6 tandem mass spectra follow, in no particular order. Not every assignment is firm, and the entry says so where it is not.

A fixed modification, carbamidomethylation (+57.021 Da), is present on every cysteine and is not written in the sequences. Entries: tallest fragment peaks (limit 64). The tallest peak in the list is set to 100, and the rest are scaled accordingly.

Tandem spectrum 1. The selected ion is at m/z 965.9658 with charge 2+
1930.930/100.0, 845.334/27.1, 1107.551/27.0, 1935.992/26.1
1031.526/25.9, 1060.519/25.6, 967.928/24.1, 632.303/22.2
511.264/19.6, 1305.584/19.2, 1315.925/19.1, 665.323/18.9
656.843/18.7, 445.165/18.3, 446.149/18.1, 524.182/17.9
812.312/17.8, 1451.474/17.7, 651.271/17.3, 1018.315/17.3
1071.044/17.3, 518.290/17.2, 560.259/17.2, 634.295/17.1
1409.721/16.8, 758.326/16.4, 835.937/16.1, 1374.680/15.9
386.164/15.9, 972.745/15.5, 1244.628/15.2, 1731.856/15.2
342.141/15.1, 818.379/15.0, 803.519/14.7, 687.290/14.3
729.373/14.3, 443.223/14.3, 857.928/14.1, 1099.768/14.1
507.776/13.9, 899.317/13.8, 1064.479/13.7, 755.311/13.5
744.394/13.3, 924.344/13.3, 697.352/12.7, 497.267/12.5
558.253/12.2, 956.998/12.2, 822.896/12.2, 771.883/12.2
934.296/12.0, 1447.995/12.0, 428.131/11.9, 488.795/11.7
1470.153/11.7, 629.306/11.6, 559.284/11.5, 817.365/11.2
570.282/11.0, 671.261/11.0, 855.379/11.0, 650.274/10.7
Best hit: SENNLEALDDNLDVLEK
Estimated confidence: 0.90
Modified residues: none | Bond coverage: 5 of 16 | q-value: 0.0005 | Species: Mus musculus
Fragment annotation: b4 = 445.165, b5 = 558.253, b6 = 687.290, b7 = 758.326, y15²⁺ = 857.928, y11 = 1244.628

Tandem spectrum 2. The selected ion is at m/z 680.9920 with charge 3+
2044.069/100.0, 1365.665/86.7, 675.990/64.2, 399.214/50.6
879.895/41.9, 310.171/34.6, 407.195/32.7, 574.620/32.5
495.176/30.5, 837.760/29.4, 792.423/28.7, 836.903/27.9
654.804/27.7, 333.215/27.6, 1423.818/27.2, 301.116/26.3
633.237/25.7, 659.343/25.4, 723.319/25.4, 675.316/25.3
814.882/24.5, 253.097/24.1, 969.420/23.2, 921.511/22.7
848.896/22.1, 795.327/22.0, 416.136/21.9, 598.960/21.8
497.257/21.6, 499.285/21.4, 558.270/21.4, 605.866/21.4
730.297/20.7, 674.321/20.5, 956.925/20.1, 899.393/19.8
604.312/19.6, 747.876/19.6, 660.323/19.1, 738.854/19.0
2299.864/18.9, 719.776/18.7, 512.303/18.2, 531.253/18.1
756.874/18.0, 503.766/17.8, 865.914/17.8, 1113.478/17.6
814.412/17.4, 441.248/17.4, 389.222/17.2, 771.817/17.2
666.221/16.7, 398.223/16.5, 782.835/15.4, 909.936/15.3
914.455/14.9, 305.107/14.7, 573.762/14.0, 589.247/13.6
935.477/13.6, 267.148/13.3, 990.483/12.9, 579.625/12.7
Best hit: DDGQLFHIDFGHFLDHK
Estimated confidence: 0.70
Lower-ranked matches: HGDDLRNTRNEIAEMNR (0.05)
The evidence is split between these peptides.
Fragment annotation, taking the likeliest candidate: y2-NH3 = 267.148, b4 = 416.136, y9²⁺ = 558.270, y5 = 659.343, y11-H2O²⁺ = 674.321, parent-NH3³⁺ = 675.316, y12-H2O²⁺ = 747.876, y12²⁺ = 756.874, b7-H2O = 795.327, y11 = 1365.665

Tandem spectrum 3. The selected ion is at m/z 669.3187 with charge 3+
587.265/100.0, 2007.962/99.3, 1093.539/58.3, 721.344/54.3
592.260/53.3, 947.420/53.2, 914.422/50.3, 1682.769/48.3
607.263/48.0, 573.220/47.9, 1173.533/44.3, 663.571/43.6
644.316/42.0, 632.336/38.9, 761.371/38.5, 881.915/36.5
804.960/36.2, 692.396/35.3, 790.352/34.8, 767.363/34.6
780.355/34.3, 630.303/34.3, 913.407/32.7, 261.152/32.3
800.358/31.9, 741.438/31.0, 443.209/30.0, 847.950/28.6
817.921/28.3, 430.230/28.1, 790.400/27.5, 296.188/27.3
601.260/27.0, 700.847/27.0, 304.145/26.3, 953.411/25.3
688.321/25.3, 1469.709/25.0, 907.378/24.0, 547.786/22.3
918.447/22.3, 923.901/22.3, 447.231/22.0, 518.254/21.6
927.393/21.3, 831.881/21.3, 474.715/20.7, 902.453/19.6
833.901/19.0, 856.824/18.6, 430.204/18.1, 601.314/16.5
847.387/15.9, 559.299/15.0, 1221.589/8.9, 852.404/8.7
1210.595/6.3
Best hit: (-17.03)-QLVEGHHEPYLLCWNK
Estimated confidence: 0.90
Modified residues: cyclisation to pyroglutamate on the N-terminus | Bond coverage: 6 of 15 | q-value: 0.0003 | Species: Mus musculus
Fragment annotation: y2 = 261.152, y3-NH3 = 430.204, y3 = 447.231, b10²⁺ = 587.265, y4 = 607.263, b13²⁺ = 780.355, b8 = 913.407, y8 = 1093.539, b10 = 1173.533, y13 = 1682.769

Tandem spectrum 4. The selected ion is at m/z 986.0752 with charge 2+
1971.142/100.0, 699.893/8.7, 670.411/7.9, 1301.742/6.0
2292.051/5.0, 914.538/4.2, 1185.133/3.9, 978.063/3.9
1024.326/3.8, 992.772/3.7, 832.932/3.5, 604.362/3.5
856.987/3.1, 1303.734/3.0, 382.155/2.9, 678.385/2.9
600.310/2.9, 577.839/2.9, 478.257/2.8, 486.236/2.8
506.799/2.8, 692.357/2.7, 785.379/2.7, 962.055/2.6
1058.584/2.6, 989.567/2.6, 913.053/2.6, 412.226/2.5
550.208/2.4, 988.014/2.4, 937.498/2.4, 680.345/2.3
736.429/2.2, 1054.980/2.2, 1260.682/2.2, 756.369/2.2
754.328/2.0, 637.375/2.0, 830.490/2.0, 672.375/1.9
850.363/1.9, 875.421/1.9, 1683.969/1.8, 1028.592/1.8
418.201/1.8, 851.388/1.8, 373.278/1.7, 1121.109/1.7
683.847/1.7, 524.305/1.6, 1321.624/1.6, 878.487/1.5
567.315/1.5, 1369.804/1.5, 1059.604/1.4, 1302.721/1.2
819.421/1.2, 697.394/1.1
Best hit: RFLSVVQLNPFPAELIK
Estimated confidence: 0.90
Modified residues: none | Bond coverage: 7 of 16 | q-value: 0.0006 | Species: Mus musculus
Fragment annotation: y3 = 373.278, b10²⁺ = 577.839, y6 = 670.411, b12²⁺ = 699.893, b7 = 830.490, y8 = 914.538, y9 = 1028.592, b11 = 1301.742, parent = 1971.142

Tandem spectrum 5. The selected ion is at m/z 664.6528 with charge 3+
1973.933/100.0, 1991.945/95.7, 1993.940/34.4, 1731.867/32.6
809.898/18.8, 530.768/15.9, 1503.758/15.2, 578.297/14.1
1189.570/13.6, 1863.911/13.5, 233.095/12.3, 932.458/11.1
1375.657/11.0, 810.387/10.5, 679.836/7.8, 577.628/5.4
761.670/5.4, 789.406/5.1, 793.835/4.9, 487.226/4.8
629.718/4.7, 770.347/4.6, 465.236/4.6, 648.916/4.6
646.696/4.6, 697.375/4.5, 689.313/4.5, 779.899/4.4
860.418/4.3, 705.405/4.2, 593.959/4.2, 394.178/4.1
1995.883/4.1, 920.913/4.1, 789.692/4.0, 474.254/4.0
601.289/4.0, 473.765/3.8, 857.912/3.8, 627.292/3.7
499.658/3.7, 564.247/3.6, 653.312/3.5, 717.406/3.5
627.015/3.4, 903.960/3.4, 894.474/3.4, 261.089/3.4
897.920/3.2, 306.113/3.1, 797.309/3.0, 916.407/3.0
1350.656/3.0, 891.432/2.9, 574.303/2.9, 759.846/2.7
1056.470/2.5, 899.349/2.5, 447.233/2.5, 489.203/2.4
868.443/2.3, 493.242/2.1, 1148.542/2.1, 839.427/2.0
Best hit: EMIDKWEDRWEWLR
Estimated confidence: 0.99
Modified residues: none | Bond coverage: 8 of 13 | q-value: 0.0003 | Species: Mus musculus
Fragment annotation: a2 = 233.095, b2 = 261.089, b4 = 489.203, y7²⁺ = 530.768, b11²⁺ = 759.846, y5 = 789.406, y11²⁺ = 809.898, y12-NH3²⁺ = 857.912, y8 = 1189.570, y9 = 1375.657, y10 = 1503.758, y12 = 1731.867, parent = 1991.945

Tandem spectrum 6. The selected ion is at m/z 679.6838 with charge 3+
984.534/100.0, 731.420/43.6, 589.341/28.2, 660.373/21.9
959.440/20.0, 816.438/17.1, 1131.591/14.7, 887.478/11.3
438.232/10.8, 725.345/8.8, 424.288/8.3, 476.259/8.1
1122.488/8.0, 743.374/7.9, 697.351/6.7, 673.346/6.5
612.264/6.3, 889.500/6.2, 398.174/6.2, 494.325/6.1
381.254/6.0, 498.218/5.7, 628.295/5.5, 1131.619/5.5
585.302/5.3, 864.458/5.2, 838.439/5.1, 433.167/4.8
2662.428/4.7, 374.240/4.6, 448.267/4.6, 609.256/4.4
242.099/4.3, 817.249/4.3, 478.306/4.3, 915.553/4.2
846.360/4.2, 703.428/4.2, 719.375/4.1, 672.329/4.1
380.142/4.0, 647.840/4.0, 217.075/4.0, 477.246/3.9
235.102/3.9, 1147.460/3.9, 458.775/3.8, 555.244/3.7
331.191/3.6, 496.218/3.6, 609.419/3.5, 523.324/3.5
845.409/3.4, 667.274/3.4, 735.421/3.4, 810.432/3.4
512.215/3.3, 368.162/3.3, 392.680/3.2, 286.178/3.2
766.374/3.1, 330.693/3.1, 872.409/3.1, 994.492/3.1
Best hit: HAPGLIAALAYDTASFYQK
Estimated confidence: 0.99
Modified residues: none | Bond coverage: 10 of 18 | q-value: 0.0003 | Species: Mus musculus
Fragment annotation: b7²⁺ = 330.693, int. YDT = 380.142, y3 = 438.232, a5 = 448.267, b5 = 476.259, int. PGLIAA = 523.324, y4 = 585.302, b6 = 589.341, b13²⁺ = 647.840, b7 = 660.373, y5 = 672.329, b8 = 731.420, y6 = 743.374, y8 = 959.440, y9 = 1122.488

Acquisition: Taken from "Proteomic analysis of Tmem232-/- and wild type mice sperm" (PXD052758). The sample under study is from Mus musculus. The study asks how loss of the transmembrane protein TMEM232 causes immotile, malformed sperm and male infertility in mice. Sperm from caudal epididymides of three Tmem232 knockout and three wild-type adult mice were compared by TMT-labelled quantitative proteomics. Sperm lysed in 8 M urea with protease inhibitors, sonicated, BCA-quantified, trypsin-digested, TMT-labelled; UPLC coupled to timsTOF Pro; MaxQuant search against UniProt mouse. Proteolytic enzyme: trypsin. The instrument used was timsTOF Pro. Charge deconvolution was applied to those fragments whose charge was readable.